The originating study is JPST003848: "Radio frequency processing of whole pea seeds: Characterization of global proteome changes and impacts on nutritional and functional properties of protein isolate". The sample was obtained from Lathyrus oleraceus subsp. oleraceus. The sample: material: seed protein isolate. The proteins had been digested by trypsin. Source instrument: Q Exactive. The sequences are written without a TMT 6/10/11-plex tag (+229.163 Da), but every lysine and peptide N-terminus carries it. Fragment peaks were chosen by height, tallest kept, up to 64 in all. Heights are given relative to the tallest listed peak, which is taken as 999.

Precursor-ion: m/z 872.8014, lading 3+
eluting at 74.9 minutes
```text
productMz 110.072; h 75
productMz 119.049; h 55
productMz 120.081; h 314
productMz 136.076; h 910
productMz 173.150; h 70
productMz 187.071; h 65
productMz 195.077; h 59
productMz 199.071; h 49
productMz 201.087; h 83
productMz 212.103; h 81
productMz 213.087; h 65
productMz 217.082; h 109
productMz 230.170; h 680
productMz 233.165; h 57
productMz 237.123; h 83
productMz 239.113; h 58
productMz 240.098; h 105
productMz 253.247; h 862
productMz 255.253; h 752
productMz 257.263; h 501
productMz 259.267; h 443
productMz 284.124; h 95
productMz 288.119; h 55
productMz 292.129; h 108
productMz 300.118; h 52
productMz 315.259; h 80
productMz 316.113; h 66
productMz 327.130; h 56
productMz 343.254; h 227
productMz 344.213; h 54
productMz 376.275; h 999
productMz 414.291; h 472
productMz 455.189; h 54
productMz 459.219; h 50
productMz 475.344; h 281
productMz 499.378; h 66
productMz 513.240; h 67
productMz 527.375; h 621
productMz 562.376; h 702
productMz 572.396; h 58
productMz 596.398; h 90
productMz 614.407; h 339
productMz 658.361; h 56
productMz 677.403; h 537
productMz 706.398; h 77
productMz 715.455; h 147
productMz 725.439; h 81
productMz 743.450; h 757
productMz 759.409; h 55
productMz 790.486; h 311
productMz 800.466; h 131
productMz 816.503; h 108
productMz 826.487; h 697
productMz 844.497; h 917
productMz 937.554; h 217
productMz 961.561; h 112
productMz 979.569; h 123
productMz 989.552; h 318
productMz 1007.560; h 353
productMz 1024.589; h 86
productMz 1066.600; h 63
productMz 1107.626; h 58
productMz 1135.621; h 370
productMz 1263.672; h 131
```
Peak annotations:
120.081,immonium F
136.076,immonium Y
187.071,int. DA
199.071,int. SE-H2O
201.087,int. AE
217.082,int. SE
230.170,whole tag
288.119,int. TDA
292.129,int. YQ
315.259,a1
316.113,int. DAE
343.254,b1
376.275,y1
414.291,b2
475.344,y2
499.378,a3
527.375,b3
562.376,y3
596.398,b4-H2O
614.407,b4
677.403,y4
715.455,a5
725.439,b5-H2O
743.450,b5
790.486,y5
816.503,a6
826.487,b6-H2O
844.497,b6
937.554,y6
979.569,a7
989.552,b7-H2O
1007.560,b7
1066.600,y7
1107.626,a8
1135.621,b8
1263.672,b9
Leading candidate: LAISETYQQTDAEFLDSVK - confident
PTMs: only the fixed ones; Elemental formula: C111[13C]8H188N24[15N]2O39; Theoretical neutral mass: 2615.3736 Da; Explained intensity: 73%; Bond coverage: 16 of 18; Source protein: protein-serine/threonine phosphatase (KIW84_052420, A0A9D4WQ20); Location: 163-181; Order taken from the database: T10-A12